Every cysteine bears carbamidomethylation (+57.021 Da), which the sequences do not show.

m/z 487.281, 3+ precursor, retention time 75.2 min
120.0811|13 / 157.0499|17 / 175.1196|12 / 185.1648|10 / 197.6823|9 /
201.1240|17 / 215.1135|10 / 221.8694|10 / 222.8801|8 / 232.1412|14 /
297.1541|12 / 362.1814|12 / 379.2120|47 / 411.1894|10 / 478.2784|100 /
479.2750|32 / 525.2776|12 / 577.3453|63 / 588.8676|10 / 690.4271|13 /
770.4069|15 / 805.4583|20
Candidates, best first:
- LGGNSLLDLVVFGR, probability 99%
Formula: C66H110N18O19 | Calculated monoisotopic mass: 1458.8195 Da | Matched intensity: 72% | Bonds covered: 7 of 13 | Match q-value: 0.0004
Fragment ions:
  120.0811 imm. F
  175.1196 y1
  201.1240 int SL
  215.1135 y2-NH3
  232.1412 y2
  362.1814 y3-NH3
  379.2120 y3
  478.2784 y4
  577.3453 y5
  690.4271 y6
  770.4069 b8
  805.4583 y7

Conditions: Digest: trypsin.